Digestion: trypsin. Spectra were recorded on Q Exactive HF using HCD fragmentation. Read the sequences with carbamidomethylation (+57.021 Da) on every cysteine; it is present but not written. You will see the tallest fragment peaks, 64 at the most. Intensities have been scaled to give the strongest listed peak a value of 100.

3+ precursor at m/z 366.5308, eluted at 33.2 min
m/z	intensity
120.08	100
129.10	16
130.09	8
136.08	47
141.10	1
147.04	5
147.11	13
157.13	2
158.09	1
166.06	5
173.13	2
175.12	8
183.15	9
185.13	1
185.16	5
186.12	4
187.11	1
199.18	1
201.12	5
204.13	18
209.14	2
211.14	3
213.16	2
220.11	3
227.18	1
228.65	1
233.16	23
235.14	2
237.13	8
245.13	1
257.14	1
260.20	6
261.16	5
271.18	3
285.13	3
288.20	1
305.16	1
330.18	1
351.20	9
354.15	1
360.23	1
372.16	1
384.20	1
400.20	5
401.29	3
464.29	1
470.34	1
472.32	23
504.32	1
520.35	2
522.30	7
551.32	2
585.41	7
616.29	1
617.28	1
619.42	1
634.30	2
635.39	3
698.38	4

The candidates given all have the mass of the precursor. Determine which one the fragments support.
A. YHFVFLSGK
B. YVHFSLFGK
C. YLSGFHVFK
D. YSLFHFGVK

YVHFSLFGK, listed as B. In terms of matched b and y ions, the counts are 3 for A, 8 for B, 1 for C and 1 for D.

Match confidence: 0.99
Peak assignments: y1 at 147.11, y2 at 204.13, y3 at 351.20, y4 at 464.29, y5 at 551.32, y6 at 698.38, b3 at 400.20, b5 at 634.30, y1-H2O at 129.10, y1-NH3 at 130.09, y2-H2O at 186.12, y2-NH3 at 187.11, b2-H2O at 245.13, b5-H2O at 616.29, a2 at 235.14, int. SL-CO at 173.13, int. SL at 201.12, int. VH-CO at 209.14, int. LF-CO at 233.16, int. VH at 237.13, int. HF-CO at 257.14, int. LF at 261.16, int. HF at 285.13, int. HFS-H2O at 354.15, int. HFS at 372.16, int. VHF at 384.20, F immonium at 120.08, Y immonium at 136.08